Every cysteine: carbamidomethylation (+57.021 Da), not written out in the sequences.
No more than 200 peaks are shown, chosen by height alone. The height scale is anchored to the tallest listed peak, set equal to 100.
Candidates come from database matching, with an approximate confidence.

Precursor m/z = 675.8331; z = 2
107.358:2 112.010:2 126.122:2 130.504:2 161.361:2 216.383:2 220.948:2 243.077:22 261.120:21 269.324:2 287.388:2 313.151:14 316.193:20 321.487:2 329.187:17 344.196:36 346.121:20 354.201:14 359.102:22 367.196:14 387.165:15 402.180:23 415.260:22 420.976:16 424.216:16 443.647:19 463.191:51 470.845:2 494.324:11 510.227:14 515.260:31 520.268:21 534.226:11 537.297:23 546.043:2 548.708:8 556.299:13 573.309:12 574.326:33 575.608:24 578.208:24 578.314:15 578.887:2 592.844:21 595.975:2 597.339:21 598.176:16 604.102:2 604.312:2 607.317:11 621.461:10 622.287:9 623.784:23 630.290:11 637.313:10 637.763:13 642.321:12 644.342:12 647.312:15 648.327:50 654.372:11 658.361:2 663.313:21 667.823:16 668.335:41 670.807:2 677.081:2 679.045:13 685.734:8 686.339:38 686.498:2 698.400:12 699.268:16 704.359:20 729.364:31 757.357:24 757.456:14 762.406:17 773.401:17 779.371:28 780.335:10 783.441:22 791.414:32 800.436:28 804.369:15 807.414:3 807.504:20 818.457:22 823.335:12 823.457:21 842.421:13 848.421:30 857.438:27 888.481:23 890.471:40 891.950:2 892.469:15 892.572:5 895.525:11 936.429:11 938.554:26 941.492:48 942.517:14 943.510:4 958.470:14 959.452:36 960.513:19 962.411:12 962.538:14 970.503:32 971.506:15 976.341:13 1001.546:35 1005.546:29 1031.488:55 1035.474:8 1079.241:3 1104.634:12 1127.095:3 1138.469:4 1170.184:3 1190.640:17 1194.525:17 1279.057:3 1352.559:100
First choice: TTLVGTMIAAMQN
Conf.: 60%
Other contenders: nothing close
Measured neutral mass: 1349.652 Da
Matched peaks: 261.120 -> y2, 316.193 -> b3, 415.260 -> b4, 463.191 -> y4, 534.226 -> y5, 630.290 -> y6-NH3, 647.312 -> y6, 686.339 -> b7-H2O, 704.359 -> b7, 888.481 -> b9, 936.429 -> y9, 941.492 -> b10-H2O, 1035.474 -> y10

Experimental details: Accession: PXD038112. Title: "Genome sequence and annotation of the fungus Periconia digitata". The specimen is from Periconia digitata. Recorded for this sample: strain: Y3 (CNCM I-4278); material: mycelium. Peptides were produced with trypsin as the protease. Spectra were acquired on timsTOF Pro.